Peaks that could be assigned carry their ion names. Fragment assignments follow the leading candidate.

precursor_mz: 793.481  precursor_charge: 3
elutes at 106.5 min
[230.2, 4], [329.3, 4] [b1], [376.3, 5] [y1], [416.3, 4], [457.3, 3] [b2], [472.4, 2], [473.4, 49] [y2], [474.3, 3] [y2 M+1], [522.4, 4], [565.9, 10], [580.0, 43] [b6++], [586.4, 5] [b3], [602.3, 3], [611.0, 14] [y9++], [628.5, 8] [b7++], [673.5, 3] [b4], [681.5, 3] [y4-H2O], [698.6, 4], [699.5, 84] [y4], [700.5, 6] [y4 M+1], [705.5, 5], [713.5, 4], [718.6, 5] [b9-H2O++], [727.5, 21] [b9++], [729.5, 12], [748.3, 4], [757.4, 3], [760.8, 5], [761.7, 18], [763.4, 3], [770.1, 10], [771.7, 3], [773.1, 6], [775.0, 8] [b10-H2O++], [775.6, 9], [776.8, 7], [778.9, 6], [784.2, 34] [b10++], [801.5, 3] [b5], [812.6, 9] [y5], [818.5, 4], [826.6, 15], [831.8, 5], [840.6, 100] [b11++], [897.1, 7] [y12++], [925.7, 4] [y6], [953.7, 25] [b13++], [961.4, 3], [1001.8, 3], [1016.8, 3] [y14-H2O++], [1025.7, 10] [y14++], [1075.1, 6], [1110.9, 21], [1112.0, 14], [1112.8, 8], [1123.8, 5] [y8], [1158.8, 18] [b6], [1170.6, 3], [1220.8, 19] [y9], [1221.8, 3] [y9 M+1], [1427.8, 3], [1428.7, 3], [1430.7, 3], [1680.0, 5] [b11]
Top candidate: [+229.1629]-VQESQK[+229.1629]PPTLIPEPK[+229.1629], 0.99
Mods: a TMT 6/10/11-plex tag on the N-terminus, a TMT 6/10/11-plex tag on K6 and a TMT 6/10/11-plex tag on K15 | Chemical formula: C100[13C]12H187N22[15N]3O30 | Bond coverage: 12 of 14 | Taxon: Homo sapiens | Measured neutral mass: 2377.421 Da | Residues whose order the peaks leave open: P8-T9, P12-E13

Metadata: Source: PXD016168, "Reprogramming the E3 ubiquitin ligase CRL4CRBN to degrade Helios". Organism: Homo sapiens. The sample: run type: fraction series; strain: Jurkat; material: cells; health: T-cell acute lymphoblastic leukemia cell line; time: 4 hours; tmt channels: vehicle (DMSO) x3, ALV1 1 µM, ALV2 1 µM; fraction: 19. Digestion enzyme: trypsin. Fragmentation: CID; instrument: Orbitrap Fusion Lumos. Fragment m/z values are accurate only to about 0.5.